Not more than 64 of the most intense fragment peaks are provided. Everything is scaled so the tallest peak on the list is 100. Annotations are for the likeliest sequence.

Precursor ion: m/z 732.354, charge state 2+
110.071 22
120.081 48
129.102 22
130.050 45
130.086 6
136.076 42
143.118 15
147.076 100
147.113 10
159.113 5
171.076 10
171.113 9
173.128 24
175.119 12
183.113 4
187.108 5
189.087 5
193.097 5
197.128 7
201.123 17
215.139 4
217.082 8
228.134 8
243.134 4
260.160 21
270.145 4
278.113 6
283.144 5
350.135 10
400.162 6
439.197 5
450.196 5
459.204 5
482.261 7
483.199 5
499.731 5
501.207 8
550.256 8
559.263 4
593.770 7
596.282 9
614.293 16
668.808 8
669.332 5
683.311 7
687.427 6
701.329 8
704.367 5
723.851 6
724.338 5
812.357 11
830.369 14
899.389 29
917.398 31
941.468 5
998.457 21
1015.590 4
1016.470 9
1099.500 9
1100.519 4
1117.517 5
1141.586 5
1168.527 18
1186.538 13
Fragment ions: imm(H) 110.071; imm(F) 120.081; y1-NH3 130.050; y1 147.076; internal SV-CO 159.113; internal TS-H2O 171.076; internal LS-CO 173.128; internal LS-H2O 183.113; internal SV 187.108; internal TS 189.087; internal TL-H2O 197.128; internal LS 201.123; internal TL 215.139; internal SE 217.082; y2-NH3 243.134; y2 260.160; b3 400.162; b8-H2O^2 450.196; b8^2 459.204; b4-H2O 483.199; b9-H2O^2 499.731; b4 501.207; b10-H2O^2 550.256; b10^2 559.263; b11-H2O^2 593.770; b5-H2O 596.282; b5 614.293; b6-H2O 683.311; b6 701.329; b7-H2O 812.357; b7 830.369; b8-H2O 899.389; b8 917.398; b9-H2O 998.457; b9 1016.470; b10-H2O 1099.500; b10 1117.517; b11-H2O 1186.538
Possible sequences:
1. FDHTLSESVTSIQ: 99%
Modified residues: none
Chemical formula: C63H98N16O24
Calculated mass: 1462.6940 Da
Intensity explained: 71%
Cleavages seen: 10 of 12
From protein: Bardet-Biedl syndrome 7 protein homolog (BBS7, F1MB52)
Taxon: Bos taurus
Neutral mass: 1462.693 Da
Specificity: one end was not made by the enzyme
Order taken from the database: F1-H3

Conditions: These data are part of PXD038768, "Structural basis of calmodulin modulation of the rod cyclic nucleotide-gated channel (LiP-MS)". Species of origin: Bos taurus. Recorded for this sample: material: rod outer segment membranes. Proteolytic enzyme: trypsin. Measured on Orbitrap Exploris 480 (HCD).